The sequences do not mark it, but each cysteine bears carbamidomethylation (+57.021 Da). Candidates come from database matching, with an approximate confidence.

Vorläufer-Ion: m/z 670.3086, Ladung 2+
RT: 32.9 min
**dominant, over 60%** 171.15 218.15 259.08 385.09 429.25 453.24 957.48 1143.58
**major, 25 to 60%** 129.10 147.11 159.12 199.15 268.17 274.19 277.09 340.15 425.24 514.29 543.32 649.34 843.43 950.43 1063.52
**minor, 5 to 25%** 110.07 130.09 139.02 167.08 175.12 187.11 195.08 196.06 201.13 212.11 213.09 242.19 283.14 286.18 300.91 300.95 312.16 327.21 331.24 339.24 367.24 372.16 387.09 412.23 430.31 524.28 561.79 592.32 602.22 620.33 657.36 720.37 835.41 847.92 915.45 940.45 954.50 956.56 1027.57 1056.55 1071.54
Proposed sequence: EM(+15.99)LDDAGYPNAK
Chance of being right: 99%
PTMs: oxidation on M2
Formula: C56H86N14O22S
Mass error: +19.7 ppm
Explained intensity: 35%
Residues whose order the peaks leave open: E1-M2, P9-N10
Matched peaks: 429.25 [y4] | 218.15 [y2] | 259.08 [b2-H2O] | 129.10 [y1-H2O] | 147.11 [y1] | 649.34 [y6] | 277.09 [b2] | 950.43 [y9] | 1063.52 [y10] | 835.41 [y8] | 720.37 [y7] | 213.09 [b2-CH4SO] | 412.23 [y4-NH3] | 130.09 [y1-NH3] | 602.22 [b5-H2O] | 372.16 [b3-H2O] | 201.13 [y2-NH3] | 283.14 [PNA internal] | 592.32 [y5]

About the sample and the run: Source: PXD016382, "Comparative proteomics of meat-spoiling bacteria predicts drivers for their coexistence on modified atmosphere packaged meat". The protease used was trypsin. The fragmentation method was HCD, and the measurements were made on Q Exactive HF-X.